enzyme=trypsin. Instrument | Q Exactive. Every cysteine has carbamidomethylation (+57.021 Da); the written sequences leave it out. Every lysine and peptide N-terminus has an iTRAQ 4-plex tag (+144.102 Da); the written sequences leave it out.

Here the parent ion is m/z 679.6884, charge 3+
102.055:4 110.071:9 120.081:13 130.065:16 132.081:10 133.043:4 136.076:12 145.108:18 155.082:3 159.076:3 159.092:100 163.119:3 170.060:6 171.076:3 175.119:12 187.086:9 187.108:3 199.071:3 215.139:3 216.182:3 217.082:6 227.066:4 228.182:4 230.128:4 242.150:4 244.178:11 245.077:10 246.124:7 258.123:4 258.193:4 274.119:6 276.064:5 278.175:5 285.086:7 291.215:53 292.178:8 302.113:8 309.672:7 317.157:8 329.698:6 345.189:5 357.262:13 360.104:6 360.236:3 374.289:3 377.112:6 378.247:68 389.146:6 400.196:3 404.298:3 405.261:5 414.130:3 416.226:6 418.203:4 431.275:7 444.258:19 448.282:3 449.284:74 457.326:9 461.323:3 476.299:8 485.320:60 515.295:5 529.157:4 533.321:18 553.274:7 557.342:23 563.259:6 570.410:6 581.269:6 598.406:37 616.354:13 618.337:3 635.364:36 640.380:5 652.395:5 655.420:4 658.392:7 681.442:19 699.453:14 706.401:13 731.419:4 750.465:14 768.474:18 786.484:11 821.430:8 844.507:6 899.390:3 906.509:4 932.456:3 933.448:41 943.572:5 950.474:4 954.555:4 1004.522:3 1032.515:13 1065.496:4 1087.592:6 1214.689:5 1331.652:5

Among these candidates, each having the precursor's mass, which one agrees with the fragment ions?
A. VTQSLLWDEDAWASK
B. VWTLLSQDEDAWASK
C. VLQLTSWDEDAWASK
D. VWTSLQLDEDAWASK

Answer: C
In terms of matched b and y ions, the counts are 12 for A, 12 for B, 16 for C and 13 for D.

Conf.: confident
Assignments: y1 at 291.215; y2 at 378.247; y3 at 449.284; y4 at 635.364; y5 at 706.401; y6 at 821.430; y7 at 950.474; y8 at 1065.496; b1 at 244.178; b2 at 357.262; b3 at 485.320; b4 at 598.406; b5 at 699.453; b6 at 786.484; b8 at 1087.592; b10 at 1331.652; y2-H2O at 360.236; y3-H2O at 431.275; y4-NH3 at 618.337; y4-NH3²⁺ at 309.672; y5-NH3²⁺ at 345.189; y7-H2O at 932.456; y7-NH3 at 933.448; b5-H2O at 681.442; b6-H2O at 768.474; b7-H2O at 954.555; a1 at 216.182; a3 at 457.326; a4 at 570.410; int. AS at 159.076; int. LT at 215.139; int. DE-CO at 217.082; int. DE-H2O at 227.066; int. AW-CO at 230.128; int. LQ at 242.150; int. DE at 245.077; int. SW-CO at 246.124; int. AW at 258.123; int. SW at 274.119; int. WD at 302.113; int. DED at 360.104; int. SWD at 389.146; immonium E at 102.055; immonium W at 159.092; whole tag at 145.108